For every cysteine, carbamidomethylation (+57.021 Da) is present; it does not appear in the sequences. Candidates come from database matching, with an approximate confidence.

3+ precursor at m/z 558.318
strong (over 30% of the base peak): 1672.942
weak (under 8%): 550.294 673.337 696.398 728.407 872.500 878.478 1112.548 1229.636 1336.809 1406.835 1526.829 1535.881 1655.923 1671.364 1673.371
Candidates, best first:
1. HEAIVK[hydroxyisobutyryl]NVHDLLAK	tentative, 40%
Observed mass: 1671.932 Da
Peak annotations: 550.294 [b5] | 696.398 [y6] | 728.407 [b12++] | 878.478 [b7] | 1229.636 [b10] | 1406.835 [y12] | 1526.829 [b13] | 1535.881 [y13] | 1672.942 [parent]

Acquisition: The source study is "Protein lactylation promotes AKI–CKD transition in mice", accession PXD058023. The sample comes from Mus musculus. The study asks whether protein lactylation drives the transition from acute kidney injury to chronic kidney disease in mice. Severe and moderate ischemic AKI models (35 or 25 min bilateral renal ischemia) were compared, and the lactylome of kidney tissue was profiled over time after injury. The sample: material: kidney. The peptides result from digestion with trypsin. Spectrometer: timsTOF Pro. Note that fragments of known charge are reported as if singly charged.